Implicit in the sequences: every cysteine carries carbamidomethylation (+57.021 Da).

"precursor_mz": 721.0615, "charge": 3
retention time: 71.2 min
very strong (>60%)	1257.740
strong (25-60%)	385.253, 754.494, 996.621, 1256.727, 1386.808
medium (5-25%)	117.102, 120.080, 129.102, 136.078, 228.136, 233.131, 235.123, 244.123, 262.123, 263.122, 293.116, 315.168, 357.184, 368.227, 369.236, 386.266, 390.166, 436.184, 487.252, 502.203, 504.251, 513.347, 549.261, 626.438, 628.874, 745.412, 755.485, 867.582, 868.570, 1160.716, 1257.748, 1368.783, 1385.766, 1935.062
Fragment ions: 385.253 y3+, 513.347 y4+, 626.438 y5+, 754.494 y6+, 867.582 y7+, 996.621 y8+, 1256.727 y10+, 628.874 y10++, 1385.766 y11+, 228.136 b2+, 315.168 b3+, 549.261 b5+, 368.227 y3-NH3+, 369.236 y6-NH3++, 390.166 internal EPY, 436.184 internal SSFN, 120.080 immonium F, 136.078 immonium Y
Putative peptide: VQSSFNLEPYEIQIKPLR
How sure: 0.99
PTMs: none
Formula: C99H157N25O29
Calculated mass: 2160.1579 Da
Precursor error: +2.2 ppm
Share of listed intensity explained: 49%
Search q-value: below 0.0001
Observed mass: 2160.163 Da
Order not shown by the fragments: V1-Q2, S4-F5, N6-L7, P9-Y10, P16-R18

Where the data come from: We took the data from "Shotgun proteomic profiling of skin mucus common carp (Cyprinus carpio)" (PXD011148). Sample origin: Cyprinus carpio. Proteolysis was carried out with trypsin. Instrument | TripleTOF 5600.